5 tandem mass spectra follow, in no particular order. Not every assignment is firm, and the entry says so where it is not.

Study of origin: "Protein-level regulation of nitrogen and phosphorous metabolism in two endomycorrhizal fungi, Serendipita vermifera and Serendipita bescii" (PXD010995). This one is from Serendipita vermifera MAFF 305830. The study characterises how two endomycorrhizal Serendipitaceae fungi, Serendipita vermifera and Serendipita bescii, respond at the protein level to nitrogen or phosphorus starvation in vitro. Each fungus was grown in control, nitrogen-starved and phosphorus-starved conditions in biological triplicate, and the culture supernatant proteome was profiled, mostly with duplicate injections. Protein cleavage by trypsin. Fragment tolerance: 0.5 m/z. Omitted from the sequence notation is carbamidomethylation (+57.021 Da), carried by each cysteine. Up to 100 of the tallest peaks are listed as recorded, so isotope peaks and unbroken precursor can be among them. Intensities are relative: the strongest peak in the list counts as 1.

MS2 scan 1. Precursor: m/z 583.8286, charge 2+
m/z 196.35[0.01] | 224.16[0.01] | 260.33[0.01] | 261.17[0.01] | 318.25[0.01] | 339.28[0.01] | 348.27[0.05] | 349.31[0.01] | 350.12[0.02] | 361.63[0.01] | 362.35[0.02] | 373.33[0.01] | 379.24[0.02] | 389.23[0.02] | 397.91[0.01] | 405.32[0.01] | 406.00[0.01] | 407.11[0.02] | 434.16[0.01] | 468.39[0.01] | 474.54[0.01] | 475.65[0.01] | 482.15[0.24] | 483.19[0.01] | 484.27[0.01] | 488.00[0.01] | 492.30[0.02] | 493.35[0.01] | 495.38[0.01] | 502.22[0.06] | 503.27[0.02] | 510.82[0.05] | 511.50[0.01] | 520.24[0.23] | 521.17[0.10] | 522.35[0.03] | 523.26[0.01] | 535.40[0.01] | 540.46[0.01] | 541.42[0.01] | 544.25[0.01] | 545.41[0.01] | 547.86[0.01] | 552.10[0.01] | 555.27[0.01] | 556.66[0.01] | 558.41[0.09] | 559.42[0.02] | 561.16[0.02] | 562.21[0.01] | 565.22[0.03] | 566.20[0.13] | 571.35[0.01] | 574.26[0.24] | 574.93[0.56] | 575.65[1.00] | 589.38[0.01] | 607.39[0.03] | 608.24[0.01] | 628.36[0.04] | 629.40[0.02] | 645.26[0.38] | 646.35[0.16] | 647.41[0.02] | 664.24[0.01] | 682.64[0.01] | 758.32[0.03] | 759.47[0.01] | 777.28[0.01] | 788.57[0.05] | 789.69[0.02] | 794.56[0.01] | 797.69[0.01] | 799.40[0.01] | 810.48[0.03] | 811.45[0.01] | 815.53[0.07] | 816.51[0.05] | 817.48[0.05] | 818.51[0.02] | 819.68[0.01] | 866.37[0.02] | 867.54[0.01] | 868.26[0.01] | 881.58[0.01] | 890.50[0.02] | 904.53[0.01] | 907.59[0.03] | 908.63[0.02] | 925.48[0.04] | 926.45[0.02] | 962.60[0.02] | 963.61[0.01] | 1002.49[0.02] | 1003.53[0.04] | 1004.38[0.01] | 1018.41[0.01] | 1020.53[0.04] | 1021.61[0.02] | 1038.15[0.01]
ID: QIDGASTVLLK with a sodium ion in place of a proton (+21.982 Da); the site is not settled
ID confidence: 0.90
Peaks accounted for:
* 362.35 = b3-NH3
* 379.24 = b3
* 520.24 = y10 2+
* 566.20 = a6
* 574.93 = p-H2O 2+
* 575.65 = p-NH3 2+
* 788.57 = y8
* 789.69 = y8 isotope
* 890.50 = b9-NH3
* 925.48 = y9
* 926.45 = y9 isotope
* 1003.53 = b10-NH3
* 1004.38 = b10-NH3 isotope

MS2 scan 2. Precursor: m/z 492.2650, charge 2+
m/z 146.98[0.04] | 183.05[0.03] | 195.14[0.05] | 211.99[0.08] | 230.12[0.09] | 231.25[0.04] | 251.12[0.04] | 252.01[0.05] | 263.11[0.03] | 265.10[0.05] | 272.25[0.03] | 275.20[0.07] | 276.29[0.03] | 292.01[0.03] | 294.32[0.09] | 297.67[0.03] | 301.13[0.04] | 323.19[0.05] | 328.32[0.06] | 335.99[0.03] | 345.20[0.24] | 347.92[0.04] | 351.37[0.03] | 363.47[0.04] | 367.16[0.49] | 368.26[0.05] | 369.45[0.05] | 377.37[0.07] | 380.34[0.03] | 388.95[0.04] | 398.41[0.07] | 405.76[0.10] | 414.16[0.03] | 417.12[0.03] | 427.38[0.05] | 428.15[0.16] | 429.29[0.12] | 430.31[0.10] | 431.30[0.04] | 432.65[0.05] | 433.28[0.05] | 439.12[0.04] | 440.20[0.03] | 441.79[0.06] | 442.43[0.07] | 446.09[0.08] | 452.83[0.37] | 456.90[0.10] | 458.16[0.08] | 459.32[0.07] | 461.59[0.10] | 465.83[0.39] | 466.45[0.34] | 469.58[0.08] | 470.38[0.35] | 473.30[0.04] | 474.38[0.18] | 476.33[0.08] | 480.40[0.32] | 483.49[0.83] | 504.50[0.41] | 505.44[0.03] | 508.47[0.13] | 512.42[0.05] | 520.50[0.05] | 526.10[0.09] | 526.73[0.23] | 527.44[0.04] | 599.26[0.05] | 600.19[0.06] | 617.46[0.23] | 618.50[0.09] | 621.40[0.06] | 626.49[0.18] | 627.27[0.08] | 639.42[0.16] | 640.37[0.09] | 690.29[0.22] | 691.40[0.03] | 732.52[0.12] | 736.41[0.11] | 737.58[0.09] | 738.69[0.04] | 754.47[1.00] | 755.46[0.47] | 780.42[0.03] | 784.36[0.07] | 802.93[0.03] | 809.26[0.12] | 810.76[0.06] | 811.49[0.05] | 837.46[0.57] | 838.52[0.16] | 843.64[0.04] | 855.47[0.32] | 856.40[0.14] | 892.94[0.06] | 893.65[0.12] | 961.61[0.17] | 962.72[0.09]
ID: TQDLPLFK and a sodium ion in place of a proton (+21.982 Da), position not fixed by the fragments
ID confidence: 0.90
Peaks accounted for:
* 230.12 = b2
* 294.32 = y2
* 367.16 = b3
* 368.26 = b3 isotope
* 480.40 = b4
* 483.49 = p-H2O 2+
* 504.50 = y4
* 505.44 = y4 isotope
* 617.46 = y5
* 618.50 = y5 isotope
* 690.29 = b6
* 691.40 = b6 isotope
* 736.41 = y6-H2O
* 754.47 = y6
* 755.46 = y6 isotope
* 837.46 = b7
* 838.52 = b7 isotope

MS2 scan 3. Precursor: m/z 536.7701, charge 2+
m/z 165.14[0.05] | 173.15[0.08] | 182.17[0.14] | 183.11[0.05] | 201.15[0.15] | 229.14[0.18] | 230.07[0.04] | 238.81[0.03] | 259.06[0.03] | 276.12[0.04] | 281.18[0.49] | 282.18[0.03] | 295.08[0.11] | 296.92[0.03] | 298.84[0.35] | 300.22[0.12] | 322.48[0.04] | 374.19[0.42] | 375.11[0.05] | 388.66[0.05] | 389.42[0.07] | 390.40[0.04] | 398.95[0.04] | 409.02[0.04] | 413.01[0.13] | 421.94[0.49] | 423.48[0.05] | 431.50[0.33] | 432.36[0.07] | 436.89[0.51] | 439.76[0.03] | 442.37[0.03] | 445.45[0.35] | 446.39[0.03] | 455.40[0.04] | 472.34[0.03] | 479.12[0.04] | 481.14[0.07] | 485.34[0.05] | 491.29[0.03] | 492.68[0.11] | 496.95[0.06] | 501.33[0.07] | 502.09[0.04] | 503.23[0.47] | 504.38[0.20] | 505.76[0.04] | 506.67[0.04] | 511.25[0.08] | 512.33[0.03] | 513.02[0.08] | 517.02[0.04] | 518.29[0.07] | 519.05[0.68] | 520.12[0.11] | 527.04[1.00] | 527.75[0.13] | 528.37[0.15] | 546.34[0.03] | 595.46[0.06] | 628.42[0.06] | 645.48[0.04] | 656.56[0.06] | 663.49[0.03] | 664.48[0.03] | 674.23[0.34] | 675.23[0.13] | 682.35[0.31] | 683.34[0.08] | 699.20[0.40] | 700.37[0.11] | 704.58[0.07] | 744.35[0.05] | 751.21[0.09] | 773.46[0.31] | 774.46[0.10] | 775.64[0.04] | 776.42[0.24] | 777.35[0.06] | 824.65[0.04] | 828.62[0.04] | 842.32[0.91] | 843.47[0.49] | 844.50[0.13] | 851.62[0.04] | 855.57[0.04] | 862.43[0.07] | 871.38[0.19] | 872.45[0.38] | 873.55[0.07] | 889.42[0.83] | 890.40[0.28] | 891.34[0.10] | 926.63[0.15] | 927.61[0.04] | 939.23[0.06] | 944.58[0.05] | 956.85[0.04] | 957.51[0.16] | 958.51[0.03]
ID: AEVVYDVGAK plus a sodium ion in place of a proton (+21.982 Da), site not determined
ID confidence: 0.90
Peaks accounted for:
* 173.15 = a2
* 201.15 = b2 or y2-NH3
* 300.22 = b3
* 374.19 = y4
* 375.11 = y4 isotope
* 436.89 = y8 2+
* 511.25 = y5
* 512.33 = y5 isotope
* 527.75 = p-H2O 2+
* 674.23 = y6
* 675.23 = y6 isotope
* 699.20 = b6
* 700.37 = b6 isotope
* 773.46 = y7
* 774.46 = y7 isotope
* 872.45 = y8
* 873.55 = y8 isotope

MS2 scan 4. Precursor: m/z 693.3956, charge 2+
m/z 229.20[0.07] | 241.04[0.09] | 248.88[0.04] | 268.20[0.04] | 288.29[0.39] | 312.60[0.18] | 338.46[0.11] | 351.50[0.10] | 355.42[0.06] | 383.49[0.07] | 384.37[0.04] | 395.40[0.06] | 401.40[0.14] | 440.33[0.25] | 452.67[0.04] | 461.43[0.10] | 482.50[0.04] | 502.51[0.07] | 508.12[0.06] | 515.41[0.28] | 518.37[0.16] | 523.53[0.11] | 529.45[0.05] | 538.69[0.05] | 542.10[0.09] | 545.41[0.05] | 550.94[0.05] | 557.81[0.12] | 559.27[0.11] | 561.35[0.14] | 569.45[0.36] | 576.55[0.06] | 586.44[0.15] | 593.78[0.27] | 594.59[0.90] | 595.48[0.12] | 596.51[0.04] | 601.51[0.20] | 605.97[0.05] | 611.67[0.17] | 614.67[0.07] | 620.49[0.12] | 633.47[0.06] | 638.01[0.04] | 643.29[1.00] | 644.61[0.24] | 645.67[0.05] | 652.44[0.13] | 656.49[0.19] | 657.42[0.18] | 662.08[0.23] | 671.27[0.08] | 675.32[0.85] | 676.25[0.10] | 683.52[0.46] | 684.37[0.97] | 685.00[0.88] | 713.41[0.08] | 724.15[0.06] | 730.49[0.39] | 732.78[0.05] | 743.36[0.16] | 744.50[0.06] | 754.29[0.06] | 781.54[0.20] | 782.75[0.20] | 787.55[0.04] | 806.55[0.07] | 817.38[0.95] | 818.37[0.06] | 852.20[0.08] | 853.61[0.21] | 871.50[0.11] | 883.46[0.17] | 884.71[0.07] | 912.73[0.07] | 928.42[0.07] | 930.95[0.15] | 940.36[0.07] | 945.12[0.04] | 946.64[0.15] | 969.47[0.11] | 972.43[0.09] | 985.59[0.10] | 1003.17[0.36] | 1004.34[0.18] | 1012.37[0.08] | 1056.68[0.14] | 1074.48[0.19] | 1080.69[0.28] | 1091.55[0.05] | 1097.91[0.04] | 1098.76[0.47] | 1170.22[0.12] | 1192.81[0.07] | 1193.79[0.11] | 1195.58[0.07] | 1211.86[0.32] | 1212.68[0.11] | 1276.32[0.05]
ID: VVLAGQ[Deamidated]SSGANIIR
ID confidence: 0.99
Explained intensity: 49%
Peaks accounted for:
* 288.29 = y2
* 355.42 = a4
* 401.40 = y3
* 440.33 = b5
* 502.51 = y10 2+
* 515.41 = y4
* 569.45 = b6
* 586.44 = y5
* 594.59 = y12 2+
* 643.29 = y6
* 656.49 = b7
* 684.37 = p-H2O 2+
* 713.41 = y7-NH3
* 730.49 = y7
* 743.36 = b8
* 744.50 = b8 isotope
* 817.38 = y8
* 818.37 = y8 isotope
* 853.61 = b10-H2O
* 871.50 = b10
* 928.42 = y9-H2O
* 946.64 = y9
* 985.59 = b11
* 1056.68 = y11-H2O
* 1074.48 = y11
* 1080.69 = b12-H2O
* 1098.76 = b12
* 1193.79 = b13-H2O
* 1211.86 = b13
* 1212.68 = b13 isotope

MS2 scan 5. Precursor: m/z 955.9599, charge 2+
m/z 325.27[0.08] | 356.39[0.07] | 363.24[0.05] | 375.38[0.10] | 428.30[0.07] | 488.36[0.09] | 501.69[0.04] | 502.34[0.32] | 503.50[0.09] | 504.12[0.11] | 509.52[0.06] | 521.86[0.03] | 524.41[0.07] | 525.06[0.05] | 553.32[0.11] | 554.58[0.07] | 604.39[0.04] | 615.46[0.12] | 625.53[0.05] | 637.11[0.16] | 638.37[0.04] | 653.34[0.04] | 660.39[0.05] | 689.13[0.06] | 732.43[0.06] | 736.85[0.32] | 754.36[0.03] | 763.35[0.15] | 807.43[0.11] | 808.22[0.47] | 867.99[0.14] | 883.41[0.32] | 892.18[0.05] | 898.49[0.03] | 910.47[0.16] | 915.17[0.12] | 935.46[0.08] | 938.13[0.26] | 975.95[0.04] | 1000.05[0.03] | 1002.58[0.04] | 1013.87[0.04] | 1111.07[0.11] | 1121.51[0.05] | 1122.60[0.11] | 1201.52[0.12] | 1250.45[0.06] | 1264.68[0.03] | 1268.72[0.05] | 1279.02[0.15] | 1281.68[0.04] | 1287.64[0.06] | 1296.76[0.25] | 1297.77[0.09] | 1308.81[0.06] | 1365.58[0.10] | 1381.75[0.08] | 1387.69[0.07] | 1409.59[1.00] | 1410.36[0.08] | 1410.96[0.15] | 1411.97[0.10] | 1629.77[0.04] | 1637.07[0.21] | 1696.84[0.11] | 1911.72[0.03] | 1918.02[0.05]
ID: SSAELDEGSWLVIPEEK with a sodium ion in place of a proton (+21.982 Da); the site is not settled
ID confidence: 0.35
Not ruled out: other - 0.65
Peaks accounted for:
* 375.38 = b4
* 488.36 = b5
* 502.34 = y4
* 503.50 = y4 isotope
* 615.46 = y5
* 625.53 = b6
* 754.36 = b7
* 898.49 = b9
* 1296.76 = b12
* 1297.77 = b12 isotope
* 1381.75 = a13
* 1409.59 = b13